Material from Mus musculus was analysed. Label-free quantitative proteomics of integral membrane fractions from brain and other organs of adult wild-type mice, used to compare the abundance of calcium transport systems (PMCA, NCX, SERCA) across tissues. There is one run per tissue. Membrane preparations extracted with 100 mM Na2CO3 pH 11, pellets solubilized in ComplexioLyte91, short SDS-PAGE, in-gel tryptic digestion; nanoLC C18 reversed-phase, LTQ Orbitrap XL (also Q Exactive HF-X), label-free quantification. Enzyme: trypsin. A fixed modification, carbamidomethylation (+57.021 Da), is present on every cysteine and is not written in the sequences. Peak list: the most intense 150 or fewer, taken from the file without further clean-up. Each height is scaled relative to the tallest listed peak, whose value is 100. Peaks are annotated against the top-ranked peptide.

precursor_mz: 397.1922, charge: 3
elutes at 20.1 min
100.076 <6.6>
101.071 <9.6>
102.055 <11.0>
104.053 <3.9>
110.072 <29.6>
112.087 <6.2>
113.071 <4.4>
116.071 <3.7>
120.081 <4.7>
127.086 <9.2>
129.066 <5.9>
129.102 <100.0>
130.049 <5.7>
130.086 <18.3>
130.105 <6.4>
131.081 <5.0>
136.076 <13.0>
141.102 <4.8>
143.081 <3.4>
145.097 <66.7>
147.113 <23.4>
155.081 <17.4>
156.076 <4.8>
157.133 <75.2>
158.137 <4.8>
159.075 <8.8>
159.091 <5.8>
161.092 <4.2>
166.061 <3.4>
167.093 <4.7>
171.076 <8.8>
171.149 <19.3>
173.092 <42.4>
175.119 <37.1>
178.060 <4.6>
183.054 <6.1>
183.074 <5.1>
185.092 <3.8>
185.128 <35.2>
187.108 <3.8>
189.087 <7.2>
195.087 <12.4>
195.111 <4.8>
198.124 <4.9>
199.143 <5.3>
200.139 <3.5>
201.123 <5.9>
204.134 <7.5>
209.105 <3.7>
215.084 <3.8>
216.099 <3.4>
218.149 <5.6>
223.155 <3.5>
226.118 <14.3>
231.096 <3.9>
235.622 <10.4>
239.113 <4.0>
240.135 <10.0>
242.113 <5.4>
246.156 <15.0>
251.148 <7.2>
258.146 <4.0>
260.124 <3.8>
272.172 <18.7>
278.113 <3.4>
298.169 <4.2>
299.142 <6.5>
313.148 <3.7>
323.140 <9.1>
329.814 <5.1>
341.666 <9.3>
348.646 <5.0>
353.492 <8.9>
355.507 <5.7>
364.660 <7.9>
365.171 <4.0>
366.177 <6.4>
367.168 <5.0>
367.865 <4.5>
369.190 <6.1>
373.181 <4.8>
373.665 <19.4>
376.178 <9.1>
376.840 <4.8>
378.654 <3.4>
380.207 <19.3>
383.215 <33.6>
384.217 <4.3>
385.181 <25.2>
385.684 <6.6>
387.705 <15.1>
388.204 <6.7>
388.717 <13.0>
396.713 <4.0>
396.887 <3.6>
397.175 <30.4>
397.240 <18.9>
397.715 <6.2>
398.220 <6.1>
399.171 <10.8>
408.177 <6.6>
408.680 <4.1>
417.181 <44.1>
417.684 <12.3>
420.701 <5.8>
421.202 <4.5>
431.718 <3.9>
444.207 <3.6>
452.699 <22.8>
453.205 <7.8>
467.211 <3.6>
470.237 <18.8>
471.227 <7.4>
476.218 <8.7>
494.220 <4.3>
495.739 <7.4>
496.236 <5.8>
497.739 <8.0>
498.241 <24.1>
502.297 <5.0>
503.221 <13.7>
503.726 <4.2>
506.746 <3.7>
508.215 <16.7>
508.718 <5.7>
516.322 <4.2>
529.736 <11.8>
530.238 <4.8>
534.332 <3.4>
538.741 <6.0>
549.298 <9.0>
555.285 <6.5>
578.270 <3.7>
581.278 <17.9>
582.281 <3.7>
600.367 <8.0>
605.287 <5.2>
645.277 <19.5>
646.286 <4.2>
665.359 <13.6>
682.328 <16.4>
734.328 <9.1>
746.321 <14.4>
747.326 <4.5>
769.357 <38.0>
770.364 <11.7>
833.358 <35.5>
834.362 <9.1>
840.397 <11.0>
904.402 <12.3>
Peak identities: 157.133: a2 | 417.181: y7²⁺ | 769.357: y7-CH4SO | 175.119: y1 | 833.358: y7 | 185.128: b2 | 383.215: y3 | 110.072: imm(H) | 385.181: y7-CH4SO²⁺ | 498.241: y4 | 452.699: y8²⁺ | 645.277: y5 | 373.665: y6²⁺ | 581.278: y5-CH4SO | 682.328: y6-CH4SO | 246.156: y2 | 746.321: y6 | 503.221: y9²⁺ | 417.684: y7²⁺+i | 904.402: y8 | 529.736: y10-H2O²⁺ | 770.364: y7-CH4SO+i | 840.397: y8-CH4SO | 341.666: y6-CH4SO²⁺ | 323.140: y5²⁺ | 834.362: y7+i | 364.660: y6-H2O²⁺ | 471.227: y9-CH4SO²⁺ | 385.684: y7-CH4SO²⁺+i | 408.177: y7-H2O²⁺ | 112.087: imm(R-NH3) | 538.741: y10²⁺ | 420.701: y8-CH4SO²⁺ | 242.113: int. TAS-H2O | 530.238: y10-H2O²⁺+i | 158.137: a2+i | 421.202: y8-CH4SO²⁺+i | 747.326: y6+i | 384.217: y3+i | 494.220: y9-H2O²⁺ | 646.286: y5+i | 503.726: y9²⁺+i | 408.680: y7-H2O²⁺+i | 104.053: imm(M) | 260.124: int. TAS | 506.746: y10-CH4SO²⁺ | 582.281: y5-CH4SO+i
Best match: LATASTM(ox)DHAR
Certainty: 99%
Elemental formula: C47H80N16O18S
Intensity explained: 42%
Bond coverage: 10 of 10
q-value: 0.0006
Taxon: Mus musculus
Neutral mass: 1188.555 Da
Specificity: one end was not made by the enzyme